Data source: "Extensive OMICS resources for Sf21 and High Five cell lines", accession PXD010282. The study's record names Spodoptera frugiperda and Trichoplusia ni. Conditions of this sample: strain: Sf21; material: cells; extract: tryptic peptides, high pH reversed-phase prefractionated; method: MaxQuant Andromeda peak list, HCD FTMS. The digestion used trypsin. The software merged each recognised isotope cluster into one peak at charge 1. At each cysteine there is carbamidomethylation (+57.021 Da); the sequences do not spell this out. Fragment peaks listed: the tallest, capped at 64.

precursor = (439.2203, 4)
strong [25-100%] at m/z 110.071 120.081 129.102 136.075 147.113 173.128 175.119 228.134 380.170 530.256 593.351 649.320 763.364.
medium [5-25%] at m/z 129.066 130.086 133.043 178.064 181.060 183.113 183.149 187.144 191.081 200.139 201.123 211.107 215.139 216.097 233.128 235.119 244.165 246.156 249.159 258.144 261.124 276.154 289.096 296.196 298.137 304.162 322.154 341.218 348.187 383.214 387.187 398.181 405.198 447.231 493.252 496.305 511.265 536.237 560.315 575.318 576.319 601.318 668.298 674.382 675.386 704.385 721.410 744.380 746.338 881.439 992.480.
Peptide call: HPYLFSQCQPIHAR
Conf.: 99%
Formula: C79H116N24O20S
Calculated mass: 1752.8518 Da
Backbone bonds with an ion: 9 of 13
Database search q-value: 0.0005
Neutral mass: 1752.852 Da
Marked peaks: y1 = 175.119 | y2 = 246.156 | y3 = 383.214 | y5 = 593.351 | y6 = 721.410 | y7 = 881.439 | b2 = 235.119 | b3 = 398.181 | b4 = 511.265 | y5-NH3 = 576.319 | y6-NH3 = 704.385 | y8-NH3 = 992.480 | b3-H2O = 380.170 | b4-H2O = 493.252 | b12-NH3 2+ = 746.338 | int SQ = 216.097 | int PY-CO = 233.128 | int PY = 261.124 | int QC = 289.096 | Imm-H = 110.071 | Imm-F = 120.081 | Imm-C(cam) = 133.043 | Imm-Y = 136.075